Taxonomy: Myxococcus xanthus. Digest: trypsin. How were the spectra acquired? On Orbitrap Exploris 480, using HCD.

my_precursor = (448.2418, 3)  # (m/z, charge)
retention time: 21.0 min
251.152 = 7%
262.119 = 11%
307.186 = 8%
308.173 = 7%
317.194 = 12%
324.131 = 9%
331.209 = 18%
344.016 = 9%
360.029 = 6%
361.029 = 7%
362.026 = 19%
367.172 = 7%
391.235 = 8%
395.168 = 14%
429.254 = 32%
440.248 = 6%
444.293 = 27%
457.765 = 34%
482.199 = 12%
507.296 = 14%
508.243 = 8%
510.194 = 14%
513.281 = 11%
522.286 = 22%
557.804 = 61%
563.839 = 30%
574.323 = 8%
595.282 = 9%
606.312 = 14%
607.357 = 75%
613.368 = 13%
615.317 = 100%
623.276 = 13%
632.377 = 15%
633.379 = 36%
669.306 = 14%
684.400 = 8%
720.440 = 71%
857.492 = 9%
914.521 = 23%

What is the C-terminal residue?
Arginine, symbol R.

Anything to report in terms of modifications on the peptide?
No, nothing to report.

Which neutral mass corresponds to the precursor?
With 1.00728 as the proton mass, (m/z − 1.00728) × 3 = 1341.704 Da.

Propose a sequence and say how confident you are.
LDAEGHLYLVGR - very strong

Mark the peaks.
331.209 y3; 444.293 y4; 607.357 y5; 720.440 y6; 857.492 y7; 429.254 y7²⁺; 914.521 y8; 457.765 y8²⁺; 522.286 y9²⁺; 557.804 y10²⁺; 615.317 y11²⁺; 623.276 b6; 513.281 y9-H2O²⁺; 606.312 y11-H2O²⁺; 595.282 a6; 251.152 internal HL; 308.173 internal GHL; 324.131 internal EGH; 395.168 internal AEGH

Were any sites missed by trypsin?
It has none.

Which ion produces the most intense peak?
m/z 615.317 = y11²⁺; the last 11 residues (DAEGHLYLVGR), charge 2+.

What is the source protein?
AMP-dependent synthetase (BHS09_07550, A0AAE6KR34), residues 981 to 992 (shared; other genes: 1).

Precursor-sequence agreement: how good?
Taking 448.2420 as the calculated m/z, the error equals -0.4 ppm.